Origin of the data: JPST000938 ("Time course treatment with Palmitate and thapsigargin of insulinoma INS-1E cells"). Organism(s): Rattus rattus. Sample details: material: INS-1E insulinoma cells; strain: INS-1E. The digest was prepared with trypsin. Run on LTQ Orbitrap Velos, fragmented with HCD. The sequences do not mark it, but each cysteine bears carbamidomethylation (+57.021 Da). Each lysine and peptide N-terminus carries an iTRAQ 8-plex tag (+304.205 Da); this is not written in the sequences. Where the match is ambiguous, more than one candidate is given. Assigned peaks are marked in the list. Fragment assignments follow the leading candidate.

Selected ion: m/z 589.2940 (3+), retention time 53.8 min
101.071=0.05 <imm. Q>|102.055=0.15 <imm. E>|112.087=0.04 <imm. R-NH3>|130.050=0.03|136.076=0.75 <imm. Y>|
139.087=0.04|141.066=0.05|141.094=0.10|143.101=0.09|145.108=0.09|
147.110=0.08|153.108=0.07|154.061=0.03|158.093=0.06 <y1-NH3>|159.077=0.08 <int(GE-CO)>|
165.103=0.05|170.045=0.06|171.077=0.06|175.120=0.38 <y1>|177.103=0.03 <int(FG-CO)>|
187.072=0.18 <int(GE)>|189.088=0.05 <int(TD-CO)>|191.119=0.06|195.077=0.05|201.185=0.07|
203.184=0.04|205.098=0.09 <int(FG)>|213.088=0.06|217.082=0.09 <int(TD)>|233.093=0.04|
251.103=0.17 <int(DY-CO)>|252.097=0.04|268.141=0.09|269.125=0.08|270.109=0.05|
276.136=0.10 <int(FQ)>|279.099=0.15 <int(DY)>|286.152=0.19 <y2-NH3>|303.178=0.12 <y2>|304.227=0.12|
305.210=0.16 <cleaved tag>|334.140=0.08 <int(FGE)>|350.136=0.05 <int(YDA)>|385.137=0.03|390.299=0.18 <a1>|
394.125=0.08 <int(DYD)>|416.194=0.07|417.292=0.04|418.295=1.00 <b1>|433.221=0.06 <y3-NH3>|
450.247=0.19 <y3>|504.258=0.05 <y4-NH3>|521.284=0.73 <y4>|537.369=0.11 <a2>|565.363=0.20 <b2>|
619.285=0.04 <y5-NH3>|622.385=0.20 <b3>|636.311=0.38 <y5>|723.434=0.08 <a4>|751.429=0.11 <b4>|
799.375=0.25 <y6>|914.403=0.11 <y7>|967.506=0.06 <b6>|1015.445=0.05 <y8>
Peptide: LFGETDYDAFQR
Estimated confidence: 99%
Modified residues: only the fixed ones; Chemical formula: C73[13C]7H116N19[15N]O25; Mass error: -1.4 ppm; Intensity explained: 81%; Bonds covered: 11 of 11; Measured neutral mass: 1764.860 Da; Residues the ladder does not order: none